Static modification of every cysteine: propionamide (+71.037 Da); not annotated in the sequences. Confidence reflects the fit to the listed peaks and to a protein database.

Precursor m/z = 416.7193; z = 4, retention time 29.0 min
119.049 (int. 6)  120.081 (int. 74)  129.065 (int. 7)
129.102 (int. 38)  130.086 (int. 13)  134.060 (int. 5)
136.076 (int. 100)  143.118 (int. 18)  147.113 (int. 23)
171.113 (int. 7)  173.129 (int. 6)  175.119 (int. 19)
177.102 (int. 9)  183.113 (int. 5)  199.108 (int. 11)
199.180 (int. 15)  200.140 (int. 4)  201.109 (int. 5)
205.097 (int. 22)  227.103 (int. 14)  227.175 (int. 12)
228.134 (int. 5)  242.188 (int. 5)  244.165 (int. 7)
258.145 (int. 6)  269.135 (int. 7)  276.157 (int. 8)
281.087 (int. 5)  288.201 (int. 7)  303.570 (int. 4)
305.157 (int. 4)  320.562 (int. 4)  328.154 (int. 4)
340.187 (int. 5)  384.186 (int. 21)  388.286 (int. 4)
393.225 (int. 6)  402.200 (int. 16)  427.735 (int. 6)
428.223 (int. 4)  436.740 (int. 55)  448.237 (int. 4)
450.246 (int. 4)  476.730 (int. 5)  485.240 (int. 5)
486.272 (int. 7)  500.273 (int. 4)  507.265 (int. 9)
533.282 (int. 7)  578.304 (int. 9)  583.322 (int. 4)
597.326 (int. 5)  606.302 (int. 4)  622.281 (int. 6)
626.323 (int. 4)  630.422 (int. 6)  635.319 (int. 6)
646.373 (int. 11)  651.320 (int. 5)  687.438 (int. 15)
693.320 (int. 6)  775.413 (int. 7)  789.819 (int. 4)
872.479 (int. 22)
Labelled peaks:
- 129.065: GA internal
- 129.102: y1-H2O
- 130.086: y1-NH3
- 136.076: imm(Y)
- 143.118: AV-CO internal
- 147.113: y1
- 171.113: AV internal
- 183.113: b2-NH3
- 199.108: PE-CO internal
- 200.140: b2
- 227.103: PE internal
- 228.134: GAV internal
- 242.188: LK internal
- 258.145: y2-H2O
- 276.157: y2
- 340.187: PEL internal
- 384.186: b4-H2O
- 402.200: b4
- 427.735: y7-H2O²⁺
- 428.223: y7-NH3²⁺
- 436.740: y7²⁺
- 486.272: y8²⁺
- 500.273: ELKE internal
- 597.326: PELKE internal
- 622.281: b6
- 646.373: y5
- 693.320: b7
- 775.413: y6
- 872.479: y7
Possible identities:
  KADSYGAVPELKEEK, 0.99
Elemental formula: C73H118N18O26
Matched intensity: 58%
Backbone bonds with an ion: 9 of 14
From protein: Hydroxysteroid dehydrogenase-like protein 2 (HSDL2, A4FUZ6)
Residues: 284-298

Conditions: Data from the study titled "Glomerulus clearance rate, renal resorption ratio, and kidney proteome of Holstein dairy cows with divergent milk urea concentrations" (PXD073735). This one is from Bos taurus. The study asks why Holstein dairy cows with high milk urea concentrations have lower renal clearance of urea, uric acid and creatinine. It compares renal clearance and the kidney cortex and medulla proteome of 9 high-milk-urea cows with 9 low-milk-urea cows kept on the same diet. Experimental condition: strain: German Holstein; material: kidney cortex and medulla; medium: total mixed ration, 15% crude protein. Digestion: trypsin. Acquisition instrument: Q Exactive HF.